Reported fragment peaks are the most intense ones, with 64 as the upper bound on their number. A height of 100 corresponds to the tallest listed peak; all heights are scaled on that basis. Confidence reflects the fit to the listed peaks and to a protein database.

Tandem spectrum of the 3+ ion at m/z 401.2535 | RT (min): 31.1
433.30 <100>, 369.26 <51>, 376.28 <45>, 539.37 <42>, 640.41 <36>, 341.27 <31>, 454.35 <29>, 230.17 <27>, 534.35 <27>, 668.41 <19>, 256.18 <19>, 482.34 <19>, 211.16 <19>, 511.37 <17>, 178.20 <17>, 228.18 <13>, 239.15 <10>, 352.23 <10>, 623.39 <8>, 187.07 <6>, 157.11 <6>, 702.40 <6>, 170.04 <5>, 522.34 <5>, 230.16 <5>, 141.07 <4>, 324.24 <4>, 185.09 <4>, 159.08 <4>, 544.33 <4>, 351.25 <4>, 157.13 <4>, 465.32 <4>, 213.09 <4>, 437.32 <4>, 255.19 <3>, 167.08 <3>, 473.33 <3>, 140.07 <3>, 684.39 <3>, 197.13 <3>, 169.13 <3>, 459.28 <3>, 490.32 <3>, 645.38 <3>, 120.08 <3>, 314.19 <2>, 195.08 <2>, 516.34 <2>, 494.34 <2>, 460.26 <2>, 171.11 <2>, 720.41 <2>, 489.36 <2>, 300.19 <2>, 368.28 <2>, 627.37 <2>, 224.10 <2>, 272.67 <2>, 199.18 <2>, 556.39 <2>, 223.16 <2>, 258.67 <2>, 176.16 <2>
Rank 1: RVLLGETGK[+229.1629] (99%)
Mods: a TMT 6/10/11-plex tag on K9; Elemental formula: C50[13C]4H97N14[15N]O15; Precursor mass error: -0.5 ppm; Explained intensity: 80%; Bonds covered: 7 of 8; Protein match: Small ribosomal subunit protein uS17 (Rps11, P62281); Position in protein: 22-30; Observed mass: 1200.739 Da; Residues whose order the peaks leave open: R1-V2
Ion assignments:
433.30 <100> y2, 369.26 <51> b3, 376.28 <45> y1, 539.37 <42> b5, 640.41 <36> a6, 341.27 <31> a3, 454.35 <29> a4, 230.17 <27> cleaved tag, 534.35 <27> y3, 668.41 <19> b6, 256.18 <19> b2, 482.34 <19> b4, 211.16 <19> ?, 511.37 <17> a5, 178.20 <17> ?, 228.18 <13> a2, 239.15 <10> b2-NH3, 352.23 <10> b3-NH3, 623.39 <8> ?, 187.07 <6> internal GE, 157.11 <6> ?, 702.40 <6> y5-H2O, 170.04 <5> ?, 522.34 <5> b5-NH3, 230.16 <5> ?, 141.07 <4> internal TG-H2O, 324.24 <4> ?, 185.09 <4> ?, 159.08 <4> internal TG, 544.33 <4> ?, 351.25 <4> b3-H2O, 157.13 <4> ?, 465.32 <4> b4-NH3, 213.09 <4> ?, 437.32 <4> ?, 255.19 <3> ?, 167.08 <3> ?, 473.33 <3> ?, 140.07 <3> ?, 684.39 <3> ?, 197.13 <3> ?, 169.13 <3> ?, 459.28 <3> ?, 490.32 <3> ?, 645.38 <3> y4-H2O, 120.08 <3> b2-NH3²⁺, 314.19 <2> ?, 195.08 <2> ?, 516.34 <2> y3-H2O, 494.34 <2> ?, 460.26 <2> ?, 171.11 <2> internal LG, 720.41 <2> y5, 489.36 <2> ?, 300.19 <2> ?, 368.28 <2> ?, 627.37 <2> ?, 224.10 <2> ?, 272.67 <2> ?, 199.18 <2> ?, 556.39 <2> ?, 223.16 <2> ?, 258.67 <2> y3-H2O²⁺, 176.16 <2> ?

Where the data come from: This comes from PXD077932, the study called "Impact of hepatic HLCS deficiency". Derived from Mus musculus. Recorded for this sample: run type: fraction series; material: liver; genotype: Hlcs floxed; time: 24 h fasted; tmt mix: eGFP-injected control and iCre-injected Hlcs liver knockout; fraction: 15. Peptides were produced with trypsin as the protease. How were the spectra acquired? On Orbitrap Fusion Lumos, using HCD.